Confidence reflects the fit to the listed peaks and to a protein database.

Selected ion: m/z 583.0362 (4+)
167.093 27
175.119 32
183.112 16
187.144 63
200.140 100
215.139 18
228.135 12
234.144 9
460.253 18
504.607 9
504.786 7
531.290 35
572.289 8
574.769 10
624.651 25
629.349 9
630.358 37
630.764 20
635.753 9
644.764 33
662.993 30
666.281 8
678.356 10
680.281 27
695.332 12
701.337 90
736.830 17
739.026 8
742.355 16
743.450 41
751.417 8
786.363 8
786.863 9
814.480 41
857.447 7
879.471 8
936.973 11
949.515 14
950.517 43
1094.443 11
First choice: NIDDGTSDRPYSH[Carbamidomethyl]ALVAGIDR
Conf.: strong, 85%
Next best: none of these - very weak, 15%
Molecular formula: C97H153N31O36
Precursor error: +2.7 ppm
Intensity explained: 55%
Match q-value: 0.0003
Source protein: Large ribosomal subunit protein eL27 (RPL27, P61353)
Organism: Homo sapiens
Observed mass: 2328.116 Da
Residues whose order the peaks leave open: G5-T6, S7-D8, P10-S12, G18-D20
Explained peaks:
175.119,y1
460.253,y4
531.290,y5
630.358,y6
743.450,y7
814.480,y8
504.786,y9^2
678.356,y12^2
504.607,y13^3
857.447,y15^2
624.651,y17^3
662.993,y18^3
701.337,y19^3
739.026,y20^3
228.135,b2
200.140,a2

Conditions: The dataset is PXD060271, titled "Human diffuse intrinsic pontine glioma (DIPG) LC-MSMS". Source organism: Homo sapiens. Recorded for this sample: material: cells; extract: anti-Flag immunoprecipitation. Enzyme: trypsin. Fragmentation was carried out by HCD, with Q Exactive HF as the instrument.